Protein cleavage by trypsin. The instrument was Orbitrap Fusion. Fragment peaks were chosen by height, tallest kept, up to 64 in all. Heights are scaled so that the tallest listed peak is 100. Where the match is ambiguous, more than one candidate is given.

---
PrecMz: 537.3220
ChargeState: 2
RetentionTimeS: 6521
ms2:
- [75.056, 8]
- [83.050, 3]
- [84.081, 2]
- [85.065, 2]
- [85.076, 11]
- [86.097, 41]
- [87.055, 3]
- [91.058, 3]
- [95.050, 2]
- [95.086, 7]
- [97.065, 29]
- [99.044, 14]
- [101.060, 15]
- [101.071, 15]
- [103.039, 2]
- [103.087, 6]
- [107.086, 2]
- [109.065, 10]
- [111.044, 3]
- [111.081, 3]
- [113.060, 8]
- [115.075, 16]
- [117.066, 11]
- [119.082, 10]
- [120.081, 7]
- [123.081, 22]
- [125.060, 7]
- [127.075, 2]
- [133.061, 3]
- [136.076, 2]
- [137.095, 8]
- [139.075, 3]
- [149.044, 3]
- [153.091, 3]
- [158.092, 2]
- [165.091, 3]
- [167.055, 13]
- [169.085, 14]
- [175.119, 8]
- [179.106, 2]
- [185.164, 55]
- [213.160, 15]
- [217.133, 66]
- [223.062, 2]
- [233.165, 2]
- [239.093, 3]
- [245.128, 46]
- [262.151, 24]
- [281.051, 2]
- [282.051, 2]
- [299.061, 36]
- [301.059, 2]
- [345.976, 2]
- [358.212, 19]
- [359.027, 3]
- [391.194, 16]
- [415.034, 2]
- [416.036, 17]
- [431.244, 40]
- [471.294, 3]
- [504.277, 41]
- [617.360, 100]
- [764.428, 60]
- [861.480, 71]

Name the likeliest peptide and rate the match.
LVPFLLESR - 99%

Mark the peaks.
86.097 [L/I immonium] | 120.081 [F immonium] | 158.092 [y1-NH3] | 175.119 [y1] | 185.164 [a2] | 213.160 [b2] | 217.133 [int PF-CO] | 245.128 [int PF] | 262.151 [y2] | 358.212 [int PFL] | 391.194 [y3] | 431.244 [y7++] | 471.294 [int PFLL] | 504.277 [y4] | 617.360 [y5] | 764.428 [y6] | 861.480 [y7]